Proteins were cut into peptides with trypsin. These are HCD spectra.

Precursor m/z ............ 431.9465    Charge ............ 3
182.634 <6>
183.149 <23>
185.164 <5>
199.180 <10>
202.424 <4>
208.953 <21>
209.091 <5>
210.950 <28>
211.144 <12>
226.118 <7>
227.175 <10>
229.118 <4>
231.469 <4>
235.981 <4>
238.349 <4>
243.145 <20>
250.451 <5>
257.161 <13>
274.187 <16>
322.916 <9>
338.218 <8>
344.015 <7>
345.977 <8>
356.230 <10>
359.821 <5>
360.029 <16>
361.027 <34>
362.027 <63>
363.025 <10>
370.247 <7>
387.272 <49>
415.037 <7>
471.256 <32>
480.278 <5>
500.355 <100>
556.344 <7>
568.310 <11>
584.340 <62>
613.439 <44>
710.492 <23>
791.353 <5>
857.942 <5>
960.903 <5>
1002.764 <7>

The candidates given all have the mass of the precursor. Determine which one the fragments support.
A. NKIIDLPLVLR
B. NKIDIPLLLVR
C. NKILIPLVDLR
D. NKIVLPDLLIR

B, that is, NKIDIPLLLVR. b and y ion matches: 6 for A, 9 for B, 2 for C and 2 for D.

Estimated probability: 99%
Marked peaks:
ion	m/z
y2	274.19
y3	387.27
y4	500.36
y5	613.44
y6	710.49
b2	243.15
b3	356.23
b4	471.26
b5	584.34
y2-NH3	257.16
y3-NH3	370.25
b2-NH3	226.12
b3-H2O	338.22
a5	556.34
int(IP-CO)	183.15
int(LL-CO)	199.18
int(IP)	211.14
int(LL)	227.18
int(ID)	229.12